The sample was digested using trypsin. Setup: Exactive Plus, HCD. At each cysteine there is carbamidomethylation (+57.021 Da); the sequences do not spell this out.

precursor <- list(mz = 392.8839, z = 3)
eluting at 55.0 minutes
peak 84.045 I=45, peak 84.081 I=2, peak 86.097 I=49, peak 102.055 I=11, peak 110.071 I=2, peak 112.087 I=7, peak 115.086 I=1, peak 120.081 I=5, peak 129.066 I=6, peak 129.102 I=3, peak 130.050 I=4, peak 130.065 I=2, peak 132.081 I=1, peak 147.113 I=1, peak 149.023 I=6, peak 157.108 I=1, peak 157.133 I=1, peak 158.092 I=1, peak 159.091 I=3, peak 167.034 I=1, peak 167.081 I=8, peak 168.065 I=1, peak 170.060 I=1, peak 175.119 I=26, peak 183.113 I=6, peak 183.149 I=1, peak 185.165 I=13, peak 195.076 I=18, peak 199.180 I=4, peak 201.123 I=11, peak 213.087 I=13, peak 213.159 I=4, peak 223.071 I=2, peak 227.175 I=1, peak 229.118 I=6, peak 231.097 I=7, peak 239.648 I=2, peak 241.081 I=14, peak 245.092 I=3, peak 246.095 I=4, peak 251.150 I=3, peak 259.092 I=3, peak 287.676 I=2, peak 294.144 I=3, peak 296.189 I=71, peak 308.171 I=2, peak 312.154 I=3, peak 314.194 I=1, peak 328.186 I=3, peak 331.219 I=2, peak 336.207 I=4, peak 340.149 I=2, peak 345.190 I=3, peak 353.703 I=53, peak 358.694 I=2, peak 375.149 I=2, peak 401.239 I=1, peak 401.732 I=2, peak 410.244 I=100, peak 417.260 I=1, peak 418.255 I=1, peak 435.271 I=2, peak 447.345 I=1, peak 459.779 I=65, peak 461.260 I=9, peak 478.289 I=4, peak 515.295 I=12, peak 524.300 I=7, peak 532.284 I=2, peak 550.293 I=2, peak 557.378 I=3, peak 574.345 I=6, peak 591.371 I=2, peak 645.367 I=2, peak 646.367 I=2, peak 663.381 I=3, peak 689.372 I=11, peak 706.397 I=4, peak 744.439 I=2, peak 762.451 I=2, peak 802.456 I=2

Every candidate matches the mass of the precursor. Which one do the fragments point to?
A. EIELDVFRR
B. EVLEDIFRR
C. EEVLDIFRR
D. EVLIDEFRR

C, EEVLDIFRR.

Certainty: high, 99%
Peaks accounted for: 410.24 y6 2+ | 296.19 y4 2+ | 459.78 y7 2+ | 353.70 y5 2+ | 86.10 immonium L/I | 84.05 immonium E-H2O | 175.12 y1 | 241.08 b2-H2O | 185.17 int VL-CO | 515.30 y8-H2O 2+ | 201.12 int EV-CO | 689.37 y5-NH3 | 102.06 a1 | 461.26 y3-NH3 | 524.30 y8 2+ | 231.10 a2 | 112.09 immonium R-NH3 | 574.35 y4-NH3 | 229.12 int EV | 120.08 immonium F | 213.16 int VL | 706.40 y5 | 478.29 y3 | 328.19 int VLD | 345.19 y5-NH3 2+ | 259.09 b2 | 340.15 b3-H2O | 802.46 y6-NH3 | 591.37 y4 | 239.65 y3 2+ | 401.73 y6-NH3 2+ | 287.68 y4-NH3 2+ | 331.22 y2 | 532.28 int DIFR | 158.09 y1-NH3 | 417.26 int IFR | 314.19 y2-NH3 | 157.11 y1-H2O | 401.24 y6-H2O 2+